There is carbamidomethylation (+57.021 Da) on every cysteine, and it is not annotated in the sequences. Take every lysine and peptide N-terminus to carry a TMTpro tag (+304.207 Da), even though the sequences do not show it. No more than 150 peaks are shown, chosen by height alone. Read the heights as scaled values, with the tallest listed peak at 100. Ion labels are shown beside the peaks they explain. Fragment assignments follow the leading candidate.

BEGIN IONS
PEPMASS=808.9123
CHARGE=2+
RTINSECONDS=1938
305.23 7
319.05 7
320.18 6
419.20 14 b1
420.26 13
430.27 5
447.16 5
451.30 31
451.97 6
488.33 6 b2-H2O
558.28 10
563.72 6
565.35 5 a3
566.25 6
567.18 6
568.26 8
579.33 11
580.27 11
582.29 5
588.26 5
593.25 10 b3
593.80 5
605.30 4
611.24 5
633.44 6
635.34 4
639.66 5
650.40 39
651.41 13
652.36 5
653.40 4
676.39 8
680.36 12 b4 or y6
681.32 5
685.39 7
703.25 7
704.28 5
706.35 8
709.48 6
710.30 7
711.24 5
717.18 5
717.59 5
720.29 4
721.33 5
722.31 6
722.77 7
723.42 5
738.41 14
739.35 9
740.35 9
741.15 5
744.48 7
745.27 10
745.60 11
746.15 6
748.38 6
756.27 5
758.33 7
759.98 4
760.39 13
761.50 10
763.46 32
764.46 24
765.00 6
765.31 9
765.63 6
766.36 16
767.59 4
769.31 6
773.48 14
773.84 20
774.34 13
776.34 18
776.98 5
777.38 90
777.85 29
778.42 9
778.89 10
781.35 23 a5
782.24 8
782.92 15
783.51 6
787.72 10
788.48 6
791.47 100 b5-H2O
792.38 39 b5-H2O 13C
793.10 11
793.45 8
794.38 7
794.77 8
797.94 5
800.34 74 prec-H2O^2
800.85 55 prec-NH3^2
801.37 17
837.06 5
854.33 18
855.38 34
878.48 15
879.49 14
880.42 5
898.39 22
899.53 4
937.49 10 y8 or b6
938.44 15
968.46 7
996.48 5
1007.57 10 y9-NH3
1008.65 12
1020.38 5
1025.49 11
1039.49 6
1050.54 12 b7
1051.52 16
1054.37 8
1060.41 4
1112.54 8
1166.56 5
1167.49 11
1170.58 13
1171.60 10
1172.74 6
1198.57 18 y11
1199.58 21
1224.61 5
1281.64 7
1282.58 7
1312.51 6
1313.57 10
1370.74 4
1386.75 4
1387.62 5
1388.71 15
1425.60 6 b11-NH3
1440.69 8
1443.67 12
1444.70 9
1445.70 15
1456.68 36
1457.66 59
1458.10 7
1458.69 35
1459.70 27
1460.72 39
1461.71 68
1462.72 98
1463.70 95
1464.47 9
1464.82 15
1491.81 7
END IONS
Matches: {"NSSSEQLFSSAR": "70%"}
Precursor neutral mass: 1615.810 Da

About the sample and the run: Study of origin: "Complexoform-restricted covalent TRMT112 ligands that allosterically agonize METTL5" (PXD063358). The sample derives from Homo sapiens. Conditions of this sample: strain: Ramos; material: cells; extract: streptavidin enrichment of probe-labelled proteins (protein-directed ABPP); method: TMT multiplex, MS3, Orbitrap; multiplexed conditions: DMSO or competitors FWG-1A, FWG-1B, FWG-2A, FWG-2B (50 µM, 3 h) followed by alkyne probes FWG-3A, FWG-3B, FWG-4A, FWG-4B (10 µM, 1 h); fraction: 06. Protease used: trypsin. Fragmentation: CID. Fragments were measured at unit resolution, so match them within 0.5 m/z.